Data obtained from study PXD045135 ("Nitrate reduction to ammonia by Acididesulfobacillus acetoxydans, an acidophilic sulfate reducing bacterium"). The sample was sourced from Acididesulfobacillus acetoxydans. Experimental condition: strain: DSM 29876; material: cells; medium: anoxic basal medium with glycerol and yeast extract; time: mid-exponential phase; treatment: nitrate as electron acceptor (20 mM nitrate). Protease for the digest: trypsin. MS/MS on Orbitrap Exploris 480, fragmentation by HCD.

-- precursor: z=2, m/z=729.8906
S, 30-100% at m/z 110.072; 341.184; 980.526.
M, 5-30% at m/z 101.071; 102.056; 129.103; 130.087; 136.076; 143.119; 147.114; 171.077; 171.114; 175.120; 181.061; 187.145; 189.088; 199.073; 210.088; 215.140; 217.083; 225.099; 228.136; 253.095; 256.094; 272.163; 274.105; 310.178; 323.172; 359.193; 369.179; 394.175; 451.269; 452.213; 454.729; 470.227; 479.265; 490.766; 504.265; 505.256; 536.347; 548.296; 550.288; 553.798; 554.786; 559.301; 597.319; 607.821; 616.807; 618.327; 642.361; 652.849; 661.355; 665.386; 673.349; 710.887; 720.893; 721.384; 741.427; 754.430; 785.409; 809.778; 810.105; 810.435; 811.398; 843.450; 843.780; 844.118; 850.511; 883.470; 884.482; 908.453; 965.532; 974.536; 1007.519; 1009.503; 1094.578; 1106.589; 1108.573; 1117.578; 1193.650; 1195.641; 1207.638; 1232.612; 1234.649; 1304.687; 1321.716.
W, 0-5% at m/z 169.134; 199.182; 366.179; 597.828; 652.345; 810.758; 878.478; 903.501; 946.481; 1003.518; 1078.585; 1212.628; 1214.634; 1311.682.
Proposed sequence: ILDHPEFGVLYR, probable
Formula: C69H103N17O18
Intensity explained: 27%
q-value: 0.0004
Species: Acididesulfobacillus acetoxydans
Measured neutral mass: 1457.767 Da
Order not shown by the fragments: F7-V9, L10-Y11
Ion assignments:
ion	m/z
Imm-E	102.056
Imm-H	110.072
Imm-Y	136.076
y1	175.120
a2	199.182
int. LDH	366.179
y3	451.269
b4	479.265
y8^2	490.766
y9-H2O^2	550.288
y9^2	559.301
y10^2	616.807
y11^2	673.349
parent-H2O^2	720.893
parent-NH3^2	721.384
y6	754.430
y7	883.470
y8	980.526
y9	1117.578
y10	1232.612
Probably mixed in: ESGITPVDRPEVDVVQVEDGKELIYK (4+), giving y1 147.114, b2 217.083, b3 274.105, y2 310.178, y4 536.347, y5 665.386, y7 850.511, y8 965.532, y9 1094.578, y10 1193.650